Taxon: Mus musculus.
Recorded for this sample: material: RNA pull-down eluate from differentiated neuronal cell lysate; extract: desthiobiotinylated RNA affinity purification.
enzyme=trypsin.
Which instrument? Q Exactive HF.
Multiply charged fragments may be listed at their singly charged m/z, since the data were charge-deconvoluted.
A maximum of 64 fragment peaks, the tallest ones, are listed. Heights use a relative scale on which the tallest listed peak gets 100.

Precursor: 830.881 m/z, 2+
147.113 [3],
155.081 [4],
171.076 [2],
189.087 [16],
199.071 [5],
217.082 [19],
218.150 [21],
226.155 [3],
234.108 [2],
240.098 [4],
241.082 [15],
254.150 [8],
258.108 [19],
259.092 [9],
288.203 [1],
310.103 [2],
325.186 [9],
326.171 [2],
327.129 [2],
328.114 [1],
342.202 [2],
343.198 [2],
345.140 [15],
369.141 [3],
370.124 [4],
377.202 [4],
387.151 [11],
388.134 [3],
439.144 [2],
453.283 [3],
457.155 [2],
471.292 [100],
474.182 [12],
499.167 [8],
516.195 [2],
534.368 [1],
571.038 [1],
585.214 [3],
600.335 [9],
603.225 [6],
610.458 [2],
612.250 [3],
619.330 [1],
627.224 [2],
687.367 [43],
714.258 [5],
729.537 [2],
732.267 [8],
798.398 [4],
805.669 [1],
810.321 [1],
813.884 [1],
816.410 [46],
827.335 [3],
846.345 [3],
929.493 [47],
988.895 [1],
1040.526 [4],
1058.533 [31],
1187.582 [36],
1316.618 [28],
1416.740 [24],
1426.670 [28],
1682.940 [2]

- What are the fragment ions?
  y_1+ 147.113, internal PG 155.081, a_2+ 189.087, b_2-H2O+ 199.071, b_2+ 217.082, y_2+ 218.150, internal EQ-H2O 240.098, internal EE-H2O 241.082, internal PGV 254.150, internal EQ 258.108, internal EE 259.092, internal PGVA 325.186, b_3-H2O+ 327.129, b_3-NH3+ 328.114, b_3+ 345.140, internal EQE-H2O 369.141, internal EEE-H2O 370.124, internal EQE 387.151, internal EEE 388.134, b_4-NH3+ 457.155, y_5+ 471.292, b_4+ 474.182, internal EQEE 516.195, b_5-H2O+ 585.214, y_6+ 600.335, b_5+ 603.225, y_7+ 687.367, b_6-H2O+ 714.258, b_6+ 732.267, y_8-H2O+ 798.398, y_8+ 816.410, b_7-H2O+ 827.335, y_9+ 929.493, y_10-H2O+ 1040.526, y_10+ 1058.533, y_11+ 1187.582, y_12+ 1316.618, y_13-H2O+ 1426.670

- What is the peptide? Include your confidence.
  SEQEEELESEPGVAK, 99%

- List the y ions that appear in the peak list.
  y1, y2, y5, y6, y7, y8, y9, y10, y11 and y12.

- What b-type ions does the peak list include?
  b2, b3, b4, b5 and b6.

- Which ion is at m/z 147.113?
  What appears at m/z 147.113 is y_1+, namely the last residue (K), charge 1+.

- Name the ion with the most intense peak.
  m/z 471.292, ion y_5+, the last 5 residues (PGVAK), charge 1+.